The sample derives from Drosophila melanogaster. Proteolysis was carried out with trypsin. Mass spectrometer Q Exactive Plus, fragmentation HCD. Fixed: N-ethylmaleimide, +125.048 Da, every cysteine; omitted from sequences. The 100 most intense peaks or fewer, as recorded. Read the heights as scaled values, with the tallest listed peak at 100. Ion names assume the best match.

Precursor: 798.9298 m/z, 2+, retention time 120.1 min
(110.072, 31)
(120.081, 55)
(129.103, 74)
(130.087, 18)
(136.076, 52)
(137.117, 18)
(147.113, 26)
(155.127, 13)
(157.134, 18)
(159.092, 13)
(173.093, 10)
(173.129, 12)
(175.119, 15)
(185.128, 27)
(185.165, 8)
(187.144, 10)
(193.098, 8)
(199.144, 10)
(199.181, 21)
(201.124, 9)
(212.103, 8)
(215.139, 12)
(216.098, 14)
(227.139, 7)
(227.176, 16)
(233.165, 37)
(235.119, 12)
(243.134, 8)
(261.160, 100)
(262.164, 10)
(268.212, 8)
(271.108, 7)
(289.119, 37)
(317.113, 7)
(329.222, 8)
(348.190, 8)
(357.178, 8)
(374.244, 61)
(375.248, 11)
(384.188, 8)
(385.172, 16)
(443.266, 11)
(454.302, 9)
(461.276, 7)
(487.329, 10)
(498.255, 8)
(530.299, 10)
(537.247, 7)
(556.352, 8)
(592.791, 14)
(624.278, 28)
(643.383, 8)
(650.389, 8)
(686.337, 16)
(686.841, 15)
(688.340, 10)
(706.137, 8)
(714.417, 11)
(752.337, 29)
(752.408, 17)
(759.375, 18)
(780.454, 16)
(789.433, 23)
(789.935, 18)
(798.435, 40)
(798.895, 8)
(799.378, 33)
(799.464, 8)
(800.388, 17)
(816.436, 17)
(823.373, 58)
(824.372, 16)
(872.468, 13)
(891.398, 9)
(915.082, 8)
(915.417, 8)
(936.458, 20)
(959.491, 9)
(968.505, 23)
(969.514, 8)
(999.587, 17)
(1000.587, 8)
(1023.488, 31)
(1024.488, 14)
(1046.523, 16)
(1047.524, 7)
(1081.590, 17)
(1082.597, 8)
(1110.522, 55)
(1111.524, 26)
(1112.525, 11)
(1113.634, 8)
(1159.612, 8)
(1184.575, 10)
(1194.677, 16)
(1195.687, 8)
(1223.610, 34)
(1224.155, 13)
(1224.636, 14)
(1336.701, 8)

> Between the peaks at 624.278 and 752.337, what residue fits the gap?
The interval measures 128.059 and matches glutamine (Q), residue mass 128.059.

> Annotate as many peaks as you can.
120.081 is immonium F, 175.119 is y1, 233.165 is a2, 261.160 is b2, 262.164 is b2 M+1, 374.244 is b3, 375.248 is b3 M+1, 461.276 is int. FILS, 487.329 is b4, 537.247 is y4, 556.352 is b5-H2O, 624.278 is y5, 643.383 is b6-H2O, 688.340 is y6-CH4SO, 752.337 is y6, 759.375 is y7-CH4SO, 823.373 is y7, 824.372 is y7 M+1, 936.458 is y8, 959.491 is y9-CH4SO, 1023.488 is y9, 1024.488 is y9 M+1, 1046.523 is y10-CH4SO, 1047.524 is y10-CH4SO M+1, 1110.522 is y10, 1111.524 is y10 M+1, 1112.525 is y10 M+2, 1159.612 is y11-CH4SO, 1223.610 is y11, 1336.701 is y12

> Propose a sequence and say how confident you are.
LFILSSLAQSQM[+15.9949]SR
Reliability: very high
Could also be: none found

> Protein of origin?
Headcase protein (heca, Q9N2M8), residues 481 to 494.